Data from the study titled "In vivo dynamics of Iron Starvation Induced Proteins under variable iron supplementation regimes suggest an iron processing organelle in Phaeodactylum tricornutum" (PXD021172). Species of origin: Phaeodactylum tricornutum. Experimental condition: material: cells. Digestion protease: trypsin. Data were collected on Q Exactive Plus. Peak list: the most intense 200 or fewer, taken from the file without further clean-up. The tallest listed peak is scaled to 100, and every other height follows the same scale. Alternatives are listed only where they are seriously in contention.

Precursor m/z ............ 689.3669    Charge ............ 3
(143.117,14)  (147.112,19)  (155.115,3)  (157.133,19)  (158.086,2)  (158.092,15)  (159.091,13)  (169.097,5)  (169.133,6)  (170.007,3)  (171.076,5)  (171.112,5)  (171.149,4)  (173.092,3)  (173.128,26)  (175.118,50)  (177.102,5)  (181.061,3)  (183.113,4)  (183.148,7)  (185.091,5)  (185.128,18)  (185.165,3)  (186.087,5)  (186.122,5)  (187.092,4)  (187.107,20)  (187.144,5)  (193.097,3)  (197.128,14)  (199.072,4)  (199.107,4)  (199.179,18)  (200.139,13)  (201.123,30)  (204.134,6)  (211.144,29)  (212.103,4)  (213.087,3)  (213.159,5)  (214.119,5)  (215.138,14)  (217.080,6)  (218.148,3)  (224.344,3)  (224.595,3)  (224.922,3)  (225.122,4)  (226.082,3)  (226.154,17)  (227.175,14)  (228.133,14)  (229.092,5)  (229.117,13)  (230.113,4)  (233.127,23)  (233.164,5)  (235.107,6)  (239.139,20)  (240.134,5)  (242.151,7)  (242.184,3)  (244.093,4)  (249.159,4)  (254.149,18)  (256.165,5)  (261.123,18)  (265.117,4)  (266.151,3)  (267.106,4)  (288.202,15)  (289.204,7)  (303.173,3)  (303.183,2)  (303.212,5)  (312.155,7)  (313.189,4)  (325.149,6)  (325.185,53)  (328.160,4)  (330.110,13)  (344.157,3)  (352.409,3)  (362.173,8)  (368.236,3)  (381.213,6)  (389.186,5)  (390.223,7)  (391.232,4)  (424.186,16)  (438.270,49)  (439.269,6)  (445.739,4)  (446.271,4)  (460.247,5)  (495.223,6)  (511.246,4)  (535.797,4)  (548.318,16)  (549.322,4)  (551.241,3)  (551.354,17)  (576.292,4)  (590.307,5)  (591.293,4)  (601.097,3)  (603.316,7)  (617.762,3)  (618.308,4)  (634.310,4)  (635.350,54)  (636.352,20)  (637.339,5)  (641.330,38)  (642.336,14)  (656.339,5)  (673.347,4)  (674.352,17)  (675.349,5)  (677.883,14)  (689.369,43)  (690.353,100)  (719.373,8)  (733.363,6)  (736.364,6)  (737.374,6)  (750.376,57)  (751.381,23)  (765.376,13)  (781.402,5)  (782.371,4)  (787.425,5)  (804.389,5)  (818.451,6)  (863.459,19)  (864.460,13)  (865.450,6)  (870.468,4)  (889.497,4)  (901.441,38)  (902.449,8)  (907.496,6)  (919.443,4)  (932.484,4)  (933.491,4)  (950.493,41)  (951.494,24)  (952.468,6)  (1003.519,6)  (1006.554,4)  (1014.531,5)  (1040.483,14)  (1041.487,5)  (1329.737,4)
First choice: LTM[+15.9949]LQALTDLSIDSPIYR
Est. probability: 0.98
Other contenders: none in contention
PTMs: oxidation on M3
Molecular formula: C91H152N22O30S
Monoisotopic mass: 2065.0765 Da
Intensity explained: 29%
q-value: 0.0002
From protein: Uncharacterized protein (PHATRDRAFT_54026, B7FQB2)
Protein's organism: Phaeodactylum tricornutum
Precursor neutral mass: 2065.079 Da
Ions assigned:
158.092 y1-NH3
175.118 y1
187.144 a2
197.128 b2-H2O
215.138 b2
266.151 y4-NH3++
313.189 int LQA
362.173 b3
389.186 int M[+15.9949]LQ
548.318 y4
549.322 y4 M+1
603.316 b5
635.350 y5
636.352 y5 M+1
656.339 b6-H2O
674.352 b6
689.369 p+++
750.376 y6
751.381 y6 M+1
863.459 y7
864.460 y7 M+1
870.468 b8-H2O
932.484 y8-H2O
933.491 y8-H2O M+1
950.493 y8
951.494 y8 M+1
1003.519 b9